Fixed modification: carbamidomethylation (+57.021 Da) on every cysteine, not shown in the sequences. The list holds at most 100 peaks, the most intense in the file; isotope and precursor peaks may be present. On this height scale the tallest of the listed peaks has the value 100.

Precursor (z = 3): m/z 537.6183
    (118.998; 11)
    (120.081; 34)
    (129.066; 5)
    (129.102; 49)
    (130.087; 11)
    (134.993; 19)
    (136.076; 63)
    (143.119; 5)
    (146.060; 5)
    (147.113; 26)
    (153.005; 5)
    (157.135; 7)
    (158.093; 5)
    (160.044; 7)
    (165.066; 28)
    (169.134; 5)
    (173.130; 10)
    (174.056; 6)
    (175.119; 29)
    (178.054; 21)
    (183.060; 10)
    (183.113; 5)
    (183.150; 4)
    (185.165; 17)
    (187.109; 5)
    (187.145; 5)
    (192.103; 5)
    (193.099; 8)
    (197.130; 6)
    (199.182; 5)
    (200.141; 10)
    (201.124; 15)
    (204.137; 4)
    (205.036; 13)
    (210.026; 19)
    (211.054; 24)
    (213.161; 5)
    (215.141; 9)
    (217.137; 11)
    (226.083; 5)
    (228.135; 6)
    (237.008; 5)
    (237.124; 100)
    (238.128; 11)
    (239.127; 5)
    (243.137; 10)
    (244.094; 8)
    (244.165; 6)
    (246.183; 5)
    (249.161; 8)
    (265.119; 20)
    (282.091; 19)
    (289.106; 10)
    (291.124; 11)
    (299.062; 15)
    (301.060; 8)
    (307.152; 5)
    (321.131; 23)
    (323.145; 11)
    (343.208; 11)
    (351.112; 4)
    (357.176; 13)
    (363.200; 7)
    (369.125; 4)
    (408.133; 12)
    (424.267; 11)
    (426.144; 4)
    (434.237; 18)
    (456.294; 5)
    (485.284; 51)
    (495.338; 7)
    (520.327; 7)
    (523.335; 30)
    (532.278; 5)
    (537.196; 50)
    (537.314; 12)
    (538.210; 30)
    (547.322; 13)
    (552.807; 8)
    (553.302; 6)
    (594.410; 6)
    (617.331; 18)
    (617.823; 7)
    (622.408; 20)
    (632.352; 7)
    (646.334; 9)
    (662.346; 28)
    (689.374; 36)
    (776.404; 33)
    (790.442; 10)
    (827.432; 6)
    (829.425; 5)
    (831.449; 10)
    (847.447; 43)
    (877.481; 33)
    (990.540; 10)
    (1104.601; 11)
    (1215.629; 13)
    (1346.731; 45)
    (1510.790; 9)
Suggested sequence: TYIENLSKDIATSR - 99%
Modified residues: none; Calculated mass: 1609.8312 Da; Matched intensity: 30%; Source protein: Altered inheritance of mitochondria protein 24, mitochondrial (AIM24, P47127); Position in protein: 35-48; Organism: Saccharomyces cerevisiae; Measured neutral mass: 1609.833 Da; Order not shown by the fragments: T1-Y2, N5-L6, T12-S13
Fragment ions: 136.076: imm Y, 158.093: y(1)-NH3, 175.119: y(1), 237.124: a(2), 238.128: a(2) isotope, 265.119: b(2), 357.176: int(IEN), 363.200: y(3), 434.237: y(4), 547.322: y(5), 552.807: y(10)^2+, 617.331: y(11)^2+, 662.346: y(6), 790.442: y(7), 877.481: y(8), 1104.601: y(10), 1215.629: y(11)-H2O, 1346.731: y(12)

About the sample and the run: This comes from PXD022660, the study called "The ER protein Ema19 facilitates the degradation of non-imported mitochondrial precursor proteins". The study's record names Chlamydomonas reinhardtii and Saccharomyces cerevisiae. Sample details: material: cell lysate; medium: full medium with 2% glucose; extract: GFP-Trap co-immunoprecipitation, on-bead tryptic digest. Digestion was done with trypsin. For these measurements the instrument was Q Exactive HF. Peaks come from MaxQuant's processed lists, in which most multiply charged fragments are given as 1+.